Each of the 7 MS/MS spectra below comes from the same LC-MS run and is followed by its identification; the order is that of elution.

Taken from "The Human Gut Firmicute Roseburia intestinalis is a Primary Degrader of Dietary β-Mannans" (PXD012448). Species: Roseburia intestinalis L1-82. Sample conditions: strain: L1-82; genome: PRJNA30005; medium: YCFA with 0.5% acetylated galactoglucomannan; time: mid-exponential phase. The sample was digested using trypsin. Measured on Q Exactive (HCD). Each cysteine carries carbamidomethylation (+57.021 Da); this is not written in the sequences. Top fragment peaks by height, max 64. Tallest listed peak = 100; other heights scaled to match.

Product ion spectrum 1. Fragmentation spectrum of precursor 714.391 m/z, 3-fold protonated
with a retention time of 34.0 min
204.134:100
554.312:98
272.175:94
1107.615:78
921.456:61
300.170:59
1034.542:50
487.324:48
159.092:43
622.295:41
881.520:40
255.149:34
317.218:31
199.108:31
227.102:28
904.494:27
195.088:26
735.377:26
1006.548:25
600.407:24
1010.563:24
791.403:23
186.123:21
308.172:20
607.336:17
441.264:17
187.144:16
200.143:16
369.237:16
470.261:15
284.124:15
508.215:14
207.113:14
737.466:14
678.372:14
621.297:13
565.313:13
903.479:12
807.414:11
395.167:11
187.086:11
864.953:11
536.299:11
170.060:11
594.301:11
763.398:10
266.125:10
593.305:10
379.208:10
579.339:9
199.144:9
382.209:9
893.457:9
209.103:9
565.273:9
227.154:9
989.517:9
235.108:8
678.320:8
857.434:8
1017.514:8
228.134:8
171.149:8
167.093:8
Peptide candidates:
  WLIGHAEGGLPEGSHIGLIGK: high
PTMs: none | Source protein: DUF4867 domain-containing protein (RIL182_01264, C7GDQ8) | Residues whose order the peaks leave open: W1-L2, G4-H5, G13-S14, G17-L18, G20-K21
Peaks accounted for:
204.134:100 [y2]
554.312:98 [y11²⁺]
272.175:94 [a2]
1107.615:78 [y11]
921.456:61 [b9]
300.170:59 [b2]
1034.542:50 [b10]
487.324:48 [y5]
159.092:43 [immonium W]
622.295:41 [unknown]
881.520:40 [y9]
255.149:34 [unknown]
317.218:31 [y3]
199.108:31 [int(PE-CO)]
227.102:28 [int(PE)]
904.494:27 [unknown]
195.088:26 [int(GH)]
735.377:26 [unknown]
1006.548:25 [a10]
600.407:24 [y6]
1010.563:24 [y10]
791.403:23 [unknown]
186.123:21 [y2-H2O]
308.172:20 [int(IGH)]
607.336:17 [b5]
441.264:17 [y9²⁺]
187.144:16 [unknown]
200.143:16 [unknown]
369.237:16 [y7²⁺]
470.261:15 [unknown]
284.124:15 [int(PEG)]
508.215:14 [int(PEGSH)]
207.113:14 [unknown]
737.466:14 [y7]
678.372:14 [b6]
621.297:13 [int(PEGSHI)]
565.313:13 [unknown]
903.479:12 [unknown]
807.414:11 [b7]
395.167:11 [int(GHAE)]
187.086:11 [unknown]
864.953:11 [y18²⁺]
536.299:11 [unknown]
170.060:11 [unknown]
594.301:11 [unknown]
763.398:10 [unknown]
266.125:10 [int(GHA)]
593.305:10 [unknown]
379.208:10 [int(IGHA)]
579.339:9 [a5]
199.144:9 [unknown]
382.209:9 [unknown]
893.457:9 [a9]
209.103:9 [int(HA)]
565.273:9 [unknown]
227.154:9 [unknown]
989.517:9 [unknown]
235.108:8 [unknown]
678.320:8 [unknown]
857.434:8 [unknown]
1017.514:8 [unknown]
228.134:8 [int(GGL)]
171.149:8 [unknown]
167.093:8 [int(GH-CO)]

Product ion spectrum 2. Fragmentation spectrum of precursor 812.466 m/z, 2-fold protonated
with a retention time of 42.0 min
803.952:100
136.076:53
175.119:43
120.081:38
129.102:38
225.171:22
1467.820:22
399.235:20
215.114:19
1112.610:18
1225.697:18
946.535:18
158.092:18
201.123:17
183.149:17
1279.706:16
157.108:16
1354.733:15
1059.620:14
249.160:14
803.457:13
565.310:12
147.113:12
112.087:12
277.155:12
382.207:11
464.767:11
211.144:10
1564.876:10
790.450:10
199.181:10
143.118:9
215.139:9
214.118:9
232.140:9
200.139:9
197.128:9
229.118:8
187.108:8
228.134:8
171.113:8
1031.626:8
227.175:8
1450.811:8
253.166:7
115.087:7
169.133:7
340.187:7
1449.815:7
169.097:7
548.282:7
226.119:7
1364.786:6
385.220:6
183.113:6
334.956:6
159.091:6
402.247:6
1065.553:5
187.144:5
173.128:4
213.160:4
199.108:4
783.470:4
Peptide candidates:
  RIEIGLTYIYGIGR: high
PTMs: none | Source protein: Small ribosomal subunit protein uS13 (rpsM, C7GCX8) | Residues whose order the peaks leave open: G5-T7
Peaks accounted for:
803.952:100 [parent-NH3²⁺]
136.076:53 [immonium Y]
175.119:43 [y1]
120.081:38 [unknown]
129.102:38 [unknown]
225.171:22 [unknown]
1467.820:22 [y13]
399.235:20 [b3]
215.114:19 [y2-NH3]
1112.610:18 [y10]
1225.697:18 [y11]
946.535:18 [b8]
158.092:18 [y1-NH3]
201.123:17 [unknown]
183.149:17 [unknown]
1279.706:16 [b11]
157.108:16 [y1-H2O]
1354.733:15 [y12]
1059.620:14 [b9]
249.160:14 [int(YI-CO)]
803.457:13 [parent-H2O²⁺]
565.310:12 [y5]
147.113:12 [unknown]
112.087:12 [immonium R-NH3]
277.155:12 [int(YI)]
382.207:11 [b3-NH3]
464.767:11 [b8-H2O²⁺]
211.144:10 [unknown]
1564.876:10 [unknown]
790.450:10 [unknown]
199.181:10 [unknown]
143.118:9 [int(IG-CO)]
215.139:9 [int(LT)]
214.118:9 [unknown]
232.140:9 [y2]
200.139:9 [unknown]
197.128:9 [int(LT-H2O)]
229.118:8 [unknown]
187.108:8 [unknown]
228.134:8 [int(GIG)]
171.113:8 [int(IG)]
1031.626:8 [a9]
227.175:8 [unknown]
1450.811:8 [b13+i]
253.166:7 [b2-NH3]
115.087:7 [unknown]
169.133:7 [unknown]
340.187:7 [unknown]
1449.815:7 [b13]
169.097:7 [unknown]
548.282:7 [y5-NH3]
226.119:7 [unknown]
1364.786:6 [unknown]
385.220:6 [y4-NH3]
183.113:6 [unknown]
334.956:6 [unknown]
159.091:6 [unknown]
402.247:6 [y4]
1065.553:5 [unknown]
187.144:5 [int(LT-CO)]
173.128:4 [unknown]
213.160:4 [unknown]
199.108:4 [unknown]
783.470:4 [b7]

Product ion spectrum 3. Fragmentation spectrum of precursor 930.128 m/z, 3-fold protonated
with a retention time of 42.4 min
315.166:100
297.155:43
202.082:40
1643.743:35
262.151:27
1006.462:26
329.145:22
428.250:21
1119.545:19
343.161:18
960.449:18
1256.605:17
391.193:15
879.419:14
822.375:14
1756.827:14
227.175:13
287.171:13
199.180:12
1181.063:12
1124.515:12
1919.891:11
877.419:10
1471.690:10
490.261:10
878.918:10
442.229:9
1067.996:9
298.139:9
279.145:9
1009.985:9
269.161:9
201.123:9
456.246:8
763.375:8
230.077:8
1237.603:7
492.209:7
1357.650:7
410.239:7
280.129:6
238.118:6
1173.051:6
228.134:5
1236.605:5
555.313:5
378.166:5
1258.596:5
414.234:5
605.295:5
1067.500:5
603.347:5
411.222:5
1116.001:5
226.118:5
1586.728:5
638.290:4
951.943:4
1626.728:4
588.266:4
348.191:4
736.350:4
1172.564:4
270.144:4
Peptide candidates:
  NSIILNDVYIGDNTHIENCIVESR: high
PTMs: only the fixed ones | Source protein: Glucose-1-phosphate adenylyltransferase (glgD, C7G8C4) | Residues whose order the peaks leave open: N1-S2, S23-R24
Peaks accounted for:
315.166:100 [b3]
297.155:43 [b3-H2O]
202.082:40 [b2]
1643.743:35 [y14]
262.151:27 [y2]
1006.462:26 [y8]
329.145:22 [int(NDV)]
428.250:21 [b4]
1119.545:19 [y9]
343.161:18 [int(LND)]
960.449:18 [y16²⁺]
1256.605:17 [y10]
391.193:15 [y3]
879.419:14 [y15²⁺+i]
822.375:14 [y14²⁺]
1756.827:14 [y15]
227.175:13 [int(II)]
287.171:13 [a3]
199.180:12 [int(II-CO)]
1181.063:12 [y20²⁺]
1124.515:12 [y19²⁺]
1919.891:11 [y16]
877.419:10 [y7]
1471.690:10 [y12]
490.261:10 [y4]
878.918:10 [y15²⁺]
442.229:9 [int(LNDV)]
1067.996:9 [y18²⁺+i]
298.139:9 [b3-NH3]
279.145:9 [unknown]
1009.985:9 [y17²⁺]
269.161:9 [unknown]
201.123:9 [int(SI)]
456.246:8 [int(ILND)]
763.375:8 [y6]
230.077:8 [int(ND)]
1237.603:7 [y21²⁺]
492.209:7 [int(NDVY)]
1357.650:7 [y11]
410.239:7 [b4-H2O]
280.129:6 [unknown]
238.118:6 [unknown]
1173.051:6 [unknown]
228.134:5 [int(LN)]
1236.605:5 [unknown]
555.313:5 [unknown]
378.166:5 [int(DVY)]
1258.596:5 [unknown]
414.234:5 [unknown]
605.295:5 [unknown]
1067.500:5 [y18²⁺]
603.347:5 [y5]
411.222:5 [b4-NH3]
1116.001:5 [y19-NH3²⁺]
226.118:5 [unknown]
1586.728:5 [y13]
638.290:4 [unknown]
951.943:4 [y16-NH3²⁺]
1626.728:4 [y14-NH3]
588.266:4 [unknown]
348.191:4 [unknown]
736.350:4 [y12²⁺]
1172.564:4 [unknown]
270.144:4 [unknown]

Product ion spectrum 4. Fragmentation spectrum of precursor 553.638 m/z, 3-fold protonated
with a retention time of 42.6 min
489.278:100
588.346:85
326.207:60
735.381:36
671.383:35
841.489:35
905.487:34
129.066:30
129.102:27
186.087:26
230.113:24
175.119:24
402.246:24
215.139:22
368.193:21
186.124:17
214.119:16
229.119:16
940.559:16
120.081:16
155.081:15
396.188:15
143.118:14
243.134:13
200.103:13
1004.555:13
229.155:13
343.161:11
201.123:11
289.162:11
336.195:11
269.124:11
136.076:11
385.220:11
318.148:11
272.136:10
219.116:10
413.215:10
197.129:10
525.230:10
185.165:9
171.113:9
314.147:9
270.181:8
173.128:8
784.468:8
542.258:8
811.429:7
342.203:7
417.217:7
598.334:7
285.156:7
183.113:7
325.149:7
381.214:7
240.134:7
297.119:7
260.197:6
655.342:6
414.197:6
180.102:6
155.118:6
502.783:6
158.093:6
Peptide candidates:
  GAANVEIVGLM[Oxidation]VSLNR: high
PTMs: oxidation on M11 | Residues whose order the peaks leave open: G1-A2
Peaks accounted for:
489.278:100 [y4]
588.346:85 [y5]
326.207:60 [unknown]
735.381:36 [y6]
671.383:35 [y6-CH4SO]
841.489:35 [y8-CH4SO]
905.487:34 [y8]
129.066:30 [b2]
129.102:27 [unknown]
186.087:26 [int(AN)]
230.113:24 [unknown]
175.119:24 [y1]
402.246:24 [y3]
215.139:22 [int(EI-CO)]
368.193:21 [y6²⁺]
186.124:17 [int(NV-CO)]
214.119:16 [int(NV)]
229.119:16 [int(VE)]
940.559:16 [y9-CH4SO]
120.081:16 [unknown]
155.081:15 [unknown]
396.188:15 [b5-NH3]
143.118:14 [int(GL-CO)]
243.134:13 [int(EI)]
200.103:13 [b3]
1004.555:13 [y9]
229.155:13 [unknown]
343.161:11 [int(NVE)]
201.123:11 [int(SL)]
289.162:11 [y2]
336.195:11 [y6-CH4SO²⁺]
269.124:11 [unknown]
136.076:11 [unknown]
385.220:11 [y3-NH3]
318.148:11 [int(GLM[Oxidation])]
272.136:10 [y2-NH3]
219.116:10 [unknown]
413.215:10 [b5]
197.129:10 [unknown]
525.230:10 [b6-NH3]
185.165:9 [unknown]
171.113:9 [int(GL)]
314.147:9 [b4]
270.181:8 [int(IVG)]
173.128:8 [int(SL-CO)]
784.468:8 [y7-CH4SO]
542.258:8 [b6]
811.429:7 [b9]
342.203:7 [int(VEI)]
417.217:7 [int(VGLM[Oxidation])]
598.334:7 [unknown]
285.156:7 [int(ANV)]
183.113:7 [int(SL-H2O)]
325.149:7 [int(NVE-H2O)]
381.214:7 [unknown]
240.134:7 [unknown]
297.119:7 [b4-NH3]
260.197:6 [unknown]
655.342:6 [b7]
414.197:6 [int(ANVE)]
180.102:6 [unknown]
155.118:6 [unknown]
502.783:6 [y9²⁺]
158.093:6 [y1-NH3]

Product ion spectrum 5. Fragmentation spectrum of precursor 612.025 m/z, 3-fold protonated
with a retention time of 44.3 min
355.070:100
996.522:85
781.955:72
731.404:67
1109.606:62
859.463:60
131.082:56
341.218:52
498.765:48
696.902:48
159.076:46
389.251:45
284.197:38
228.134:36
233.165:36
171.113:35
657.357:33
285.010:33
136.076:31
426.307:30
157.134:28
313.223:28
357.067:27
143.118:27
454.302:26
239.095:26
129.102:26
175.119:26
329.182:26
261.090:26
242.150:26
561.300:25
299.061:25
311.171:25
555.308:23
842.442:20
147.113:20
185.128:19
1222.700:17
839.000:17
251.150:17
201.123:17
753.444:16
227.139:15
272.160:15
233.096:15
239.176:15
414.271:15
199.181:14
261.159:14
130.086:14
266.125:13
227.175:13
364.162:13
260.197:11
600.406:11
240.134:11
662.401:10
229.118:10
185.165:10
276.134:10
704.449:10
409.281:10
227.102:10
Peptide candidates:
  SAIGLGLILHQGIGDTIR: high
PTMs: none | Source protein: 4-hydroxy-3-methylbut-2-en-1-yl diphosphate synthase (flavodoxin) (ispG, C7GFY2) | Residues whose order the peaks leave open: S1-A2, G6-L7, G12-I13, G14-D15, T16-I17
Peaks accounted for:
355.070:100 [unknown]
996.522:85 [y9]
781.955:72 [y15²⁺]
731.404:67 [y7]
1109.606:62 [y10]
859.463:60 [y8]
131.082:56 [a2]
341.218:52 [int(IGLG)]
498.765:48 [y9²⁺]
696.902:48 [y13²⁺]
159.076:46 [b2]
389.251:45 [y3]
284.197:38 [int(IGL)]
228.134:36 [int(GLG)]
233.165:36 [unknown]
171.113:35 [int(IG)]
657.357:33 [y6-NH3]
285.010:33 [unknown]
136.076:31 [unknown]
426.307:30 [unknown]
157.134:28 [int(AI-CO)]
313.223:28 [unknown]
357.067:27 [unknown]
143.118:27 [int(IG-CO)]
454.302:26 [unknown]
239.095:26 [unknown]
129.102:26 [unknown]
175.119:26 [y1]
329.182:26 [b4]
261.090:26 [unknown]
242.150:26 [int(AIG)]
561.300:25 [y5]
299.061:25 [unknown]
311.171:25 [b4-H2O]
555.308:23 [y10²⁺]
842.442:20 [y8-NH3]
147.113:20 [unknown]
185.128:19 [int(AI)]
1222.700:17 [y11]
839.000:17 [unknown]
251.150:17 [int(LH)]
201.123:17 [unknown]
753.444:16 [y14²⁺]
227.139:15 [unknown]
272.160:15 [b3]
233.096:15 [unknown]
239.176:15 [unknown]
414.271:15 [unknown]
199.181:14 [int(LI-CO)]
261.159:14 [unknown]
130.086:14 [unknown]
266.125:13 [int(HQ)]
227.175:13 [int(LI)]
364.162:13 [unknown]
260.197:11 [unknown]
600.406:11 [unknown]
240.134:11 [unknown]
662.401:10 [unknown]
229.118:10 [unknown]
185.165:10 [unknown]
276.134:10 [unknown]
704.449:10 [unknown]
409.281:10 [unknown]
227.102:10 [unknown]

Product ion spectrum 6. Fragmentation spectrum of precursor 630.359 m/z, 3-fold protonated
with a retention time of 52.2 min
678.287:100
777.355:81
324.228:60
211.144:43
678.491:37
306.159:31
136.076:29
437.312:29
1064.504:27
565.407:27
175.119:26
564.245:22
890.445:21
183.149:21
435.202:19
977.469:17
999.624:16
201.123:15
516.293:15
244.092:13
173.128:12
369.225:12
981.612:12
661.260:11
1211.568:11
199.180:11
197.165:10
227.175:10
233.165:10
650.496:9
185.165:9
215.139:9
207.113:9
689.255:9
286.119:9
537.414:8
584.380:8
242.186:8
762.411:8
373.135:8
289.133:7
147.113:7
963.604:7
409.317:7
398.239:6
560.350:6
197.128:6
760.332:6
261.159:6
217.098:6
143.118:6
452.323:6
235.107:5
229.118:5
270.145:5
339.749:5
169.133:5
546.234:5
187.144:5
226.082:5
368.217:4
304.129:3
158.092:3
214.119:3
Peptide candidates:
  KIPLIIFSSLVNEEMR: high
PTMs: none | Source protein: Stage 0 sporulation protein A homolog (cheV, C7G6V9) | Residues whose order the peaks leave open: K1-I2, P3-L4
Peaks accounted for:
678.287:100 [y5]
777.355:81 [y6]
324.228:60 [int(IPL)]
211.144:43 [int(IP)]
678.491:37 [b6]
306.159:31 [y2]
136.076:29 [unknown]
437.312:29 [int(IPLI)]
1064.504:27 [y9]
565.407:27 [b5]
175.119:26 [y1]
564.245:22 [y4]
890.445:21 [y7]
183.149:21 [int(IP-CO)]
435.202:19 [y3]
977.469:17 [y8]
999.624:16 [b9]
201.123:15 [int(SL)]
516.293:15 [unknown]
244.092:13 [int(NE)]
173.128:12 [int(SL-CO)]
369.225:12 [unknown]
981.612:12 [b9-H2O]
661.260:11 [y5-NH3]
1211.568:11 [y10]
199.180:11 [int(LI-CO)]
197.165:10 [unknown]
227.175:10 [int(LI)]
233.165:10 [int(IF-CO)]
650.496:9 [a6]
185.165:9 [unknown]
215.139:9 [unknown]
207.113:9 [int(FS-CO)]
689.255:9 [unknown]
286.119:9 [unknown]
537.414:8 [a5]
584.380:8 [int(PLIIF)]
242.186:8 [b2]
762.411:8 [unknown]
373.135:8 [int(NEE)]
289.133:7 [y2-NH3]
147.113:7 [unknown]
963.604:7 [unknown]
409.317:7 [unknown]
398.239:6 [unknown]
560.350:6 [unknown]
197.128:6 [unknown]
760.332:6 [y6-NH3]
261.159:6 [int(IF)]
217.098:6 [int(FS-H2O)]
143.118:6 [unknown]
452.323:6 [b4]
235.107:5 [int(FS)]
229.118:5 [unknown]
270.145:5 [unknown]
339.749:5 [b6²⁺]
169.133:5 [unknown]
546.234:5 [y4-H2O]
187.144:5 [unknown]
226.082:5 [int(NE-H2O)]
368.217:4 [unknown]
304.129:3 [unknown]
158.092:3 [y1-NH3]
214.119:3 [int(VN)]

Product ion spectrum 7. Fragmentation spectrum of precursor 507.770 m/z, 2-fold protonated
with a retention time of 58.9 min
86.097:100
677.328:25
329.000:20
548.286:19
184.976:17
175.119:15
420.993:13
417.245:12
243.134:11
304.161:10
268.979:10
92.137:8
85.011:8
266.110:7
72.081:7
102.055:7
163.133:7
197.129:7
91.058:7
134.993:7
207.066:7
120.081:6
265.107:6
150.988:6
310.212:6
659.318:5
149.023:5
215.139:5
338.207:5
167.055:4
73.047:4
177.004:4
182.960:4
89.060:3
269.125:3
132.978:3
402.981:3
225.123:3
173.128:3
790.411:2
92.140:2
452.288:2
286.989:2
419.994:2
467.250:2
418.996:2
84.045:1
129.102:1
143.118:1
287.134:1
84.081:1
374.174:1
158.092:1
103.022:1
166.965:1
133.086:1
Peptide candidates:
  [Gln->pyro-Glu]-QLIEMLER: high
PTMs: cyclisation to pyroglutamate on the N-terminus | Source protein: Glucose-1-phosphate adenylyltransferase (glgD, C7G8C4) | Residues whose order the peaks leave open: Q1-L2
Peaks accounted for:
86.097:100 [immonium L/I]
677.328:25 [y5]
329.000:20 [unknown]
548.286:19 [y4]
184.976:17 [unknown]
175.119:15 [y1]
420.993:13 [unknown]
417.245:12 [y3]
243.134:11 [int(IE)]
304.161:10 [y2]
268.979:10 [unknown]
92.137:8 [unknown]
85.011:8 [unknown]
266.110:7 [unknown]
72.081:7 [unknown]
102.055:7 [immonium E]
163.133:7 [unknown]
197.129:7 [a2]
91.058:7 [unknown]
134.993:7 [unknown]
207.066:7 [unknown]
120.081:6 [unknown]
265.107:6 [unknown]
150.988:6 [unknown]
310.212:6 [a3]
659.318:5 [y5-H2O]
149.023:5 [unknown]
215.139:5 [int(IE-CO)]
338.207:5 [b3]
167.055:4 [unknown]
73.047:4 [unknown]
177.004:4 [unknown]
182.960:4 [unknown]
89.060:3 [unknown]
269.125:3 [unknown]
132.978:3 [unknown]
402.981:3 [unknown]
225.123:3 [b2]
173.128:3 [unknown]
790.411:2 [y6]
92.140:2 [unknown]
452.288:2 [unknown]
286.989:2 [unknown]
419.994:2 [unknown]
467.250:2 [b4]
418.996:2 [unknown]
84.045:1 [a1]
129.102:1 [unknown]
143.118:1 [unknown]
287.134:1 [y2-NH3]
84.081:1 [unknown]
374.174:1 [int(IEM)]
158.092:1 [y1-NH3]
103.022:1 [unknown]
166.965:1 [unknown]
133.086:1 [unknown]